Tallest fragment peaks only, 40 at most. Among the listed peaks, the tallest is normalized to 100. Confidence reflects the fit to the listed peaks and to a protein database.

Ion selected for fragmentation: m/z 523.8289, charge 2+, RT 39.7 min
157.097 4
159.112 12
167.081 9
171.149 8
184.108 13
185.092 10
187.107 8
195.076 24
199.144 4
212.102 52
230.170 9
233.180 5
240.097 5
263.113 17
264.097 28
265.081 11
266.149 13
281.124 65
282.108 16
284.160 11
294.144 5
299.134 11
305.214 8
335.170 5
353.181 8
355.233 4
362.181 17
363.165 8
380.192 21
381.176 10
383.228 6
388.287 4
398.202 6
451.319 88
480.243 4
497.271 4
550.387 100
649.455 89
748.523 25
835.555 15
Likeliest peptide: NPSVVVK[+304.2071] 0.98
Theoretical neutral mass: 1045.6456 Da; Explained intensity: 83%; Species: Homo sapiens
Ions assigned:
157.097 4 PS-28 internal
159.112 12 SV-28 internal
167.081 9 PS-18 internal
171.149 8 VV-28 internal
184.108 13 a2
185.092 10 PS internal
187.107 8 SV internal
195.076 24 b2-17
199.144 4 VV internal
212.102 52 b2
230.170 9 unassigned
233.180 5 unassigned
240.097 5 unassigned
263.113 17 unassigned
264.097 28 unassigned
265.081 11 unassigned
266.149 13 PSV-18 internal
281.124 65 b3-18
282.108 16 b3-17
284.160 11 PSV internal
294.144 5 unassigned
299.134 11 b3
305.214 8 cleaved tag
335.170 5 unassigned
353.181 8 unassigned
355.233 4 unassigned
362.181 17 unassigned
363.165 8 unassigned
380.192 21 b4-18
381.176 10 b4-17
383.228 6 PSVV internal
388.287 4 unassigned
398.202 6 b4
451.319 88 y1
480.243 4 b5-17
497.271 4 b5
550.387 100 y2
649.455 89 y3
748.523 25 y4
835.555 15 y5

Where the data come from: The sample was taken from Homo sapiens. For digestion, trypsin was used. The peptide ions were fragmented by HCD; the mass spectrometer was Orbitrap Exploris 480.